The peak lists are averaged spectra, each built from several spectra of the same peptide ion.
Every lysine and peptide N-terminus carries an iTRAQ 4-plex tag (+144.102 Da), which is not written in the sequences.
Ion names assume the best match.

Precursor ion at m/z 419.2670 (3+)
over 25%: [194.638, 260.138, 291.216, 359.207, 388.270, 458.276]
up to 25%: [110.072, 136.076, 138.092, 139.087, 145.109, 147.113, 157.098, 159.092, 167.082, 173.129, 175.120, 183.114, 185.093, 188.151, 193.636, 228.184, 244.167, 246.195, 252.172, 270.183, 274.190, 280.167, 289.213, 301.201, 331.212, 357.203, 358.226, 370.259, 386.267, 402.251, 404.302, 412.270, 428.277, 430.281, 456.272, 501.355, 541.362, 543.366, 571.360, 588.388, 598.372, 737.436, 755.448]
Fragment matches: 291.216 y1, 388.270 y2, 194.638 y2^2, 501.355 y3, 588.388 y4, 260.138 b1, 359.207 b2, 458.276 b3, 571.360 b4, 755.448 b6, 274.190 y1-NH3, 370.259 y2-H2O, 737.436 b6-H2O, 331.212 a2, 430.281 a3, 543.366 a4, 157.098 int(PS-CO), 167.082 int(PS-H2O), 185.093 int(PS), 145.109 tag ion
First choice: DVVIPSIPK 99%
Modifications: only the fixed ones
Intensity explained: 88%
Source protein: Aminopeptidase P (APP, A0A144A2H0)
Species: Plasmodium falciparum

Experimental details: The sample analysed here came from Plasmodium falciparum. Fragmentation technique: HCD.